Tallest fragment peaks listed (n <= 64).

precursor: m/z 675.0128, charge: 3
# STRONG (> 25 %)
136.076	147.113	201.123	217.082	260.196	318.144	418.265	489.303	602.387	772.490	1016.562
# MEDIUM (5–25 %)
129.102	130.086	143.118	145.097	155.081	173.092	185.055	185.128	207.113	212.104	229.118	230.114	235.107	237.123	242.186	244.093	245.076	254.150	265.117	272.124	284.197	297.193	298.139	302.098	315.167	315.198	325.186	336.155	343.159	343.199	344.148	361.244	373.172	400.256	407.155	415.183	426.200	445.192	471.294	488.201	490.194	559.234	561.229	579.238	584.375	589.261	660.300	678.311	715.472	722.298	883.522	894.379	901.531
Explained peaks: 147.113 -> y1 +K, 260.196 -> y2 +L, 361.244 -> y3 +T, 418.265 -> y4 +G, 489.303 -> y5 +A, 602.387 -> y6 +L, 715.472 -> y7 +I, 772.490 -> y8 +G, 901.531 -> y9 +E, 1016.562 -> y10 +D, 173.092 -> b2 +AT, 336.155 -> b3 +Y, 579.238 -> b6 +AGD, 678.311 -> b7 +V, 894.379 -> b9 +TD, 129.102 -> y1-H2O, 130.086 -> y1-NH3, 242.186 -> y2-H2O, 400.256 -> y4-H2O, 201.123 -> y4-NH3++, 471.294 -> y5-H2O, 584.375 -> y6-H2O, 883.522 -> y9-H2O, 155.081 -> b2-H2O, 318.144 -> b3-H2O, 561.229 -> b6-H2O, 660.300 -> b7-H2O, 145.097 -> a2, 185.128 -> internal LA, 207.113 -> internal YA-CO, 212.104 -> internal AGT-H2O, 217.082 -> internal TD, 229.118 -> internal DI, 230.114 -> internal AGT, 235.107 -> internal YA, 237.123 -> internal TY-CO, 244.093 -> internal AGD, 245.076 -> internal DE, 265.117 -> internal TY, 272.124 -> internal GDV, 284.197 -> internal GIL, 302.098 -> internal DEG, 343.159 -> internal AGDV, 343.199 -> internal LAGT, 373.172 -> internal GDVT, 407.155 -> internal YAGD, 415.183 -> internal IDEG, 445.192 -> internal TDID, 136.076 -> immonium Y
Top hit: ATYAGDVTDIDEGILAGTLK - confident, 99%
Mods: none
Elemental formula: C88H143N21O33
Calculated mass: 2022.0157 Da
Mass error: +0.4 ppm
Backbone bonds with an ion: 15 of 19
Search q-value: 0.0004
Observed mass: 2022.017 Da

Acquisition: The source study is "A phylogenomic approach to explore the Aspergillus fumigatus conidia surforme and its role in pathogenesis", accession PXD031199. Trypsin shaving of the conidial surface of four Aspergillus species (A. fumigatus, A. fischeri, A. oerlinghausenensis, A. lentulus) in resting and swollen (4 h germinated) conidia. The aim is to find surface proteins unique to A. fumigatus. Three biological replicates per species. Protease used: trypsin. Instrument = Q Exactive HF.